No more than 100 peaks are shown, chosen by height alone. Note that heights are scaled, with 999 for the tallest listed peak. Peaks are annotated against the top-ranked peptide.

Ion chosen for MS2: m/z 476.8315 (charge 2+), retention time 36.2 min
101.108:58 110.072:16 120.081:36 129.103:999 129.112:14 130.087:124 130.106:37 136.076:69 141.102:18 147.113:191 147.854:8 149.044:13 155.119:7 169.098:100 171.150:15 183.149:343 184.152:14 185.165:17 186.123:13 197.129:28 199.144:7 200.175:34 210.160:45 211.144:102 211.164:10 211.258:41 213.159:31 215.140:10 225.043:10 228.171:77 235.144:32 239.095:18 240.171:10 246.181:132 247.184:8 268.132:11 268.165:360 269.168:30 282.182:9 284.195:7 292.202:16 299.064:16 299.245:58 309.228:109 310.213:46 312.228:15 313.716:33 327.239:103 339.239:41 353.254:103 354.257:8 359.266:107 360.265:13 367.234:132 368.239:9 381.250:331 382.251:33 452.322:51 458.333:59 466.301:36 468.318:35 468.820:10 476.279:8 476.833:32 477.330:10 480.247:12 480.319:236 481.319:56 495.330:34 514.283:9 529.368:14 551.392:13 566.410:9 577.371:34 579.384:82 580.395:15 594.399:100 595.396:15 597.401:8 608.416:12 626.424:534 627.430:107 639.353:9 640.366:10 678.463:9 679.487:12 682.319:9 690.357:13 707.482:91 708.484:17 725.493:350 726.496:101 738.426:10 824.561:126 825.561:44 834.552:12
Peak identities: y1-H2O (129.103), y6 (626.424), internal VPA (268.165), y7 (725.493), internal PAVI (381.250), internal PAVIV (480.319), y1 (147.113), internal VVPA (367.234), y2 (246.181), y8 (824.561), y1-NH3 (130.087), b3-H2O (309.228), y3 (359.266), y6+i (627.430), b3 (327.239), b2-NH3 (211.144), y7+i (726.496), internal PA (169.098), b6 (594.399), b7 (707.482), b2 (228.171), y4 (458.333), a1 (101.108), a3 (299.245), internal PAVIV+i (481.319), b3-NH3 (310.213), b2-H2O (210.160), y8+i (825.561), y1-H2O+i (130.106), precursor-NH3²⁺ (468.318), b6-NH3 (577.371), b5 (495.330), a2 (200.175), internal PAVI+i (382.251), y6²⁺ (313.716), precursor²⁺ (476.833), internal VI (213.159), internal VPA+i (269.168), internal VP (197.129), internal PA-CO (141.102), internal VI-CO (185.165), b7+i (708.484), internal VV-CO (171.150), internal VIV (312.228), y5 (529.368), a7 (679.487), precursor-NH3²⁺+i (468.820), precursor²⁺+i (477.330), b2-H2O+i (211.164), internal VVPA+i (368.239), y2+i (247.184), internal VV (199.144), internal AVI (284.195)
Match: KVVPAVIVK
Confidence in the match: 99%
Alternative assignments: none
Bonds covered: 8 of 8; Protein: Multifunctional fusion protein (gcvTPA, Q186L1); Protein's organism: Clostridioides difficile; Neutral mass: 951.648 Da

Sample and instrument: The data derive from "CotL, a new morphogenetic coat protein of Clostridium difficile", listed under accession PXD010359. Organism: Clostridioides difficile 630. Sample conditions: strain: 630; material: spores; extract: total spore proteins, urea 8 M. Cleaved with trypsin. MS/MS on Q Exactive HF, fragmentation by HCD.